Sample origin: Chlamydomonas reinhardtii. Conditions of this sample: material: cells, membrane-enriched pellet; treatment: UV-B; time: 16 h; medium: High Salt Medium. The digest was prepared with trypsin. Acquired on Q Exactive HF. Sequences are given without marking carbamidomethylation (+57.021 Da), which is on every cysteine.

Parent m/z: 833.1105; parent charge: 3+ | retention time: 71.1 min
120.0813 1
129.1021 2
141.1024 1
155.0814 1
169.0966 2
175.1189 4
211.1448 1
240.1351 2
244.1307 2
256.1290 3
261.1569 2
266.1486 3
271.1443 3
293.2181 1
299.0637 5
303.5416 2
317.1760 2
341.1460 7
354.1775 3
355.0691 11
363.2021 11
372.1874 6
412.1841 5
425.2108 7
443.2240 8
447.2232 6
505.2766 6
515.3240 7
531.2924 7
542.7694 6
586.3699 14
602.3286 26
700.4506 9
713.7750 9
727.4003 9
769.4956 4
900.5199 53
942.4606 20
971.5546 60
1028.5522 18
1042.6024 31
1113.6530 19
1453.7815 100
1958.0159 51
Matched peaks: y1 +R (175.1189), y4 +NLL (515.3240), y5 +A (586.3699), y8 +SNL (900.5199), y9 +A (971.5546), y10 +A (1042.6024), y11 +A (1113.6530), y15 (1453.7815), y15(2+) (727.4003), y21 (1958.0159), b5 (372.1874), b6 +A (443.2240), b5-H2O (354.1775), b6-H2O (425.2108), AP-CO internal (141.1024), AP internal (169.0966), APA internal (240.1351), AAT internal (244.1307), APP internal (266.1486), PAGD internal (341.1460), APPP internal (363.2021), PAGDA internal (412.1841), PPAPAA internal (505.2766), PPPAPA internal (531.2924)
Suggested sequence: AAATGAPPPAPAAPAGDAAASNLANLLR
Confidence: 90%
Molecular formula: C108H177N33O35
Calculated mass: 2496.3085 Da
Error: +0.5 ppm
Intensity explained: 76%
Bonds covered: 11 of 27
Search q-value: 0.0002
Source protein: WH1 domain-containing protein (CHLRE_07g339250v5, A0A2K3DKF3)
Protein positions: 197-224
Organism: Chlamydomonas reinhardtii
Order taken from the database: A1-G5, P8-A13, P14-D17, S21-L23, N25-L27